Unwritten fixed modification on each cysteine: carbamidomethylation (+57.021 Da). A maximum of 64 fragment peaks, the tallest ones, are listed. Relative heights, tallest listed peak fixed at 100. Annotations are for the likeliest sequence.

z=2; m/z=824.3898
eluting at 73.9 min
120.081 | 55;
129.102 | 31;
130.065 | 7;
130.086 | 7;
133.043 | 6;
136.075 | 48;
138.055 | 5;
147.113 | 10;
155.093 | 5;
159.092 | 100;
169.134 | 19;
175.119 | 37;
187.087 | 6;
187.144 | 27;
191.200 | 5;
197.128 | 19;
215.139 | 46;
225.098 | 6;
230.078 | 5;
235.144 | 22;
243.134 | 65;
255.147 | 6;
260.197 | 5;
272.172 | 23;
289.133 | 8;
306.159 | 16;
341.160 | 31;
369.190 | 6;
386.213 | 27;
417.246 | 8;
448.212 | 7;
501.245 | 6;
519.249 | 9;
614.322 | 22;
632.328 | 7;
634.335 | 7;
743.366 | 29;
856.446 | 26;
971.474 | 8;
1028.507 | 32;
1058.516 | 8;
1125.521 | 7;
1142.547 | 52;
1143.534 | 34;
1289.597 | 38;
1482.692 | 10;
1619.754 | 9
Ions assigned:
immonium F 120.081
immonium W 159.092
y1 175.119
int. IE-CO 215.139
int. DN 230.078
int. IE 243.134
y2-NH3 255.147
y2 272.172
b3-H2O 341.160
y3-NH3 369.190
y3 386.213
y4 501.245
y5 614.322
y6 743.366
y7 856.446
y8 971.474
y9 1028.507
y10-NH3 1125.521
y10 1142.547
y11 1289.597
Sequence: ATWFNGDIEIDNPR
Confidence in the match: near certain
PTMs: none
Monoisotopic mass: 1646.7689 Da
Error: -2.3 ppm
Intensity explained: 64%
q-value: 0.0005
Precursor neutral mass: 1646.765 Da
Order not shown by the fragments: A1-W3

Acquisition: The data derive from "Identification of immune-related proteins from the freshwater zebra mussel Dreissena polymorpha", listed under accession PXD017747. Sample: Dreissena polymorpha. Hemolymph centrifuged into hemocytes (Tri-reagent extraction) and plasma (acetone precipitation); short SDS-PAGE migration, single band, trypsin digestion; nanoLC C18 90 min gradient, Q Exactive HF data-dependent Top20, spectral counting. Digestion enzyme: trypsin. MS/MS acquired on Q Exactive HF.